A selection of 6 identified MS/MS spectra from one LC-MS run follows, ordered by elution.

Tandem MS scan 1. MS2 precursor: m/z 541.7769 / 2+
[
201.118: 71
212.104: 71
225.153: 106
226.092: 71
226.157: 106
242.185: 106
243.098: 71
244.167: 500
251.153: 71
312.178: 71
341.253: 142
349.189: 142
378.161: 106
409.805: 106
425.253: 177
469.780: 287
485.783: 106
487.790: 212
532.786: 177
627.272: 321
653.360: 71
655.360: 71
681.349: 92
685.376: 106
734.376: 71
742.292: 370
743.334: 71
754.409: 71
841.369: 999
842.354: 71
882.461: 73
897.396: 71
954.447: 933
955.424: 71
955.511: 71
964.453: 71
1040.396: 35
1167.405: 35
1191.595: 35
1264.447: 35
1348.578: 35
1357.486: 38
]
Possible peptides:
- KLVDYDSSR (prob. 99%)
Neutral mass: 1081.539 Da
Labelled peaks:
349.189  y3
627.272  y5
742.292  y6
841.369  y7
954.447  y8
242.185  b2
341.253  b3
734.376  b6

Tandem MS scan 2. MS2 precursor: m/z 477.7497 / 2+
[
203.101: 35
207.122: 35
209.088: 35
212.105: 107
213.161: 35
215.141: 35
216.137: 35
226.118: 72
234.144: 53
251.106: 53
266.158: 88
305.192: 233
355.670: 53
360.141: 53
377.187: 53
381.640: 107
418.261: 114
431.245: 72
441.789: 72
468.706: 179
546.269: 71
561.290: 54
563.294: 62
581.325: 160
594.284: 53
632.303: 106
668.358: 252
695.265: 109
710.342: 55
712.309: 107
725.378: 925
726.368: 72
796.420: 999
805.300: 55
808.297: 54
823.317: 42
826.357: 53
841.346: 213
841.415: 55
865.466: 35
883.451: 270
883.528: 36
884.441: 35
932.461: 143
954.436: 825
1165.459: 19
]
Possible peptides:
- ASAGSYIASK (prob. 99%)
Neutral mass: 953.485 Da
Labelled peaks:
234.144  y2
418.261  y4
581.325  y5
668.358  y6
725.378  y7
796.420  y8
883.451  y9
216.137  y2-H2O
212.105  b3-H2O
632.303  b7-H2O

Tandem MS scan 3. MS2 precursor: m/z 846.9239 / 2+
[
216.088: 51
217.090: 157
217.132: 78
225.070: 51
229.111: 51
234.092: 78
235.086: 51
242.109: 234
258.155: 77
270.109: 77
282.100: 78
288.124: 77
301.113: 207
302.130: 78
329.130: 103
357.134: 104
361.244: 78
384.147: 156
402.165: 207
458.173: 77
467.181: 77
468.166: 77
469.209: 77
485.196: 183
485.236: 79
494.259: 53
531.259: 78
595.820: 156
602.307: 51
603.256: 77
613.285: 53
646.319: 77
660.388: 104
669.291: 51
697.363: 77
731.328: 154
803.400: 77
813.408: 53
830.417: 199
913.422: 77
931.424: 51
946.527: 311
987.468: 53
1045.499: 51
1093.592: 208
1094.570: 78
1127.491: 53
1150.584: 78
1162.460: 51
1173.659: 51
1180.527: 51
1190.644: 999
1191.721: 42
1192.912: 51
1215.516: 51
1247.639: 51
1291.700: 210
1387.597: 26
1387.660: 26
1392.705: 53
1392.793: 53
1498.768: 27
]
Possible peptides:
- NADTTPFGTQAEVTLK (prob. 90%)
Neutral mass: 1691.833 Da
Labelled peaks:
361.244  y3
660.388  y6
946.527  y9
1093.592  y10
1190.644  y11
595.820  y11^2
1291.700  y12
301.113  b3
402.165  b4
384.147  b4-H2O
485.196  b5-H2O
1215.516  b12-H2O
531.259  internal PFGTQ

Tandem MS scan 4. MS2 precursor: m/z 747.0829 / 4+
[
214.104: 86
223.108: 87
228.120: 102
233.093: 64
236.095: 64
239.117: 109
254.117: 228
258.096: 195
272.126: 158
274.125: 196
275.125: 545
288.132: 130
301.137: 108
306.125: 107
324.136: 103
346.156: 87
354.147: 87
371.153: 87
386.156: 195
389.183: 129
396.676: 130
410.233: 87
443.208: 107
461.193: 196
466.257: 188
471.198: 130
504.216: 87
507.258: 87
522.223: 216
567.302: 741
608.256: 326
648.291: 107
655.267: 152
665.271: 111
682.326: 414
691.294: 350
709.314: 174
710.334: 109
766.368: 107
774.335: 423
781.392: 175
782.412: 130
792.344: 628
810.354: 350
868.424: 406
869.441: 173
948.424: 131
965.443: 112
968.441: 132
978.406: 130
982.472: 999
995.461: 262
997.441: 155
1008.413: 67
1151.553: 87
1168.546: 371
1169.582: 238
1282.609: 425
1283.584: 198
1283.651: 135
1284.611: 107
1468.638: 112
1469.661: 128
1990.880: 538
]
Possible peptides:
- HHEGFTTWPSSYSWNWNSVDTGPHR (prob. 99%)
Neutral mass: 2984.302 Da
Labelled peaks:
466.257  y4
567.302  y5
682.326  y6
781.392  y7
868.424  y8
982.472  y9
1168.546  y10
1282.609  y11
995.461  y17^2
275.125  b2
461.193  b4
608.256  b5
709.314  b6
810.354  b7
965.443  y9-NH3
386.156  b3-H2O
691.294  b6-H2O
346.156  b6-H2O^2
792.344  b7-H2O
396.676  b7-H2O^2
978.406  b8-H2O
272.126  internal PSS
288.132  internal TW
389.183  internal TTW
471.198  internal HEGF
522.223  internal PSSYS

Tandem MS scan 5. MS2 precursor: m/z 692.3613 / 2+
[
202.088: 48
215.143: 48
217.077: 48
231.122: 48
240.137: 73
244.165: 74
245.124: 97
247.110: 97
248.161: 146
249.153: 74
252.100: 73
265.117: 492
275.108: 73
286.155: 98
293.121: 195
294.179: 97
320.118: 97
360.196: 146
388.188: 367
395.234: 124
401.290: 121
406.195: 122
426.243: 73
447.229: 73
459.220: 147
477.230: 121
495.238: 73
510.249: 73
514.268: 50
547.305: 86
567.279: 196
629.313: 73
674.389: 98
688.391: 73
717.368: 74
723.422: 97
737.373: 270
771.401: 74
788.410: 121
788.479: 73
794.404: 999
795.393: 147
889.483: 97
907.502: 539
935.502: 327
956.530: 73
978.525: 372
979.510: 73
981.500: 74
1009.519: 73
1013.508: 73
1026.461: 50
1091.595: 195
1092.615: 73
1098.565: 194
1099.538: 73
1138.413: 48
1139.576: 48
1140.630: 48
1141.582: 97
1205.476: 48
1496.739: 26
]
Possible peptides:
- EYLAIGGLGDFTK (prob. 99%)
Neutral mass: 1382.708 Da
Labelled peaks:
248.161  y2
395.234  y3
510.249  y4
567.279  y5
737.373  y7
794.404  y8
907.502  y9
978.525  y10
1091.595  y11
406.195  b3
477.230  b4
360.196  y7-H2O^2
889.483  y9-H2O
388.188  b3-H2O
459.220  b4-H2O
265.117  a2

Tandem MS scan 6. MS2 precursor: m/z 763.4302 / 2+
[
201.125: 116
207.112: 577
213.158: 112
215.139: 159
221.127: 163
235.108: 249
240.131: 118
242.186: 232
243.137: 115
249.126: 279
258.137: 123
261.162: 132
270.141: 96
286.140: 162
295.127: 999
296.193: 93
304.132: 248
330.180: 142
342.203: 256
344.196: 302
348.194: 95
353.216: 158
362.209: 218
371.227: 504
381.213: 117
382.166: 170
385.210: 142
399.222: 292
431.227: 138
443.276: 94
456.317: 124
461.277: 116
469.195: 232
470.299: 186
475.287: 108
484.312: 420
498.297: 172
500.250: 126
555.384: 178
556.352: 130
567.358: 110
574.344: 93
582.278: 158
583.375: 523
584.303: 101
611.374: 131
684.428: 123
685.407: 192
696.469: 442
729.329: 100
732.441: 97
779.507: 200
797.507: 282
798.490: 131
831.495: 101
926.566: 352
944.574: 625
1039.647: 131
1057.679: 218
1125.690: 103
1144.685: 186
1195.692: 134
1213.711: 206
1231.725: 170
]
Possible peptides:
- LKEIVLTFLSSFE (prob. 99%)
Neutral mass: 1524.846 Da
Labelled peaks:
295.127  y2
382.166  y3
469.195  y4
582.278  y5
242.186  b2
371.227  b3
484.312  b4
583.375  b5
696.469  b6
797.507  b7
944.574  b8
1057.679  b9
1144.685  b10
1231.725  b11
353.216  b3-H2O
779.507  b7-H2O
926.566  b8-H2O
1039.647  b9-H2O
1213.711  b11-H2O
456.317  a4
555.384  a5
207.112  internal SF-CO
213.158  internal IV
215.139  internal LT
235.108  internal SF
342.203  internal EIV
344.196  internal LTF-H2O
362.209  internal LTF
461.277  internal VLTF
470.299  internal KEIV
475.287  internal LTFL

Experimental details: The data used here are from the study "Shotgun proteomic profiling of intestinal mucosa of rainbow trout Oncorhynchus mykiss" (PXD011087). Sample organism: Oncorhynchus mykiss. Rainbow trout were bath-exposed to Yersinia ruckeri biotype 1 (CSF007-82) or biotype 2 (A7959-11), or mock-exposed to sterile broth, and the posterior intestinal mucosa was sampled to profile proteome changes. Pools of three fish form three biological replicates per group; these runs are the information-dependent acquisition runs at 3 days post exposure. Protease used: trypsin. The mass spectrometer used for acquisition was TripleTOF 5600.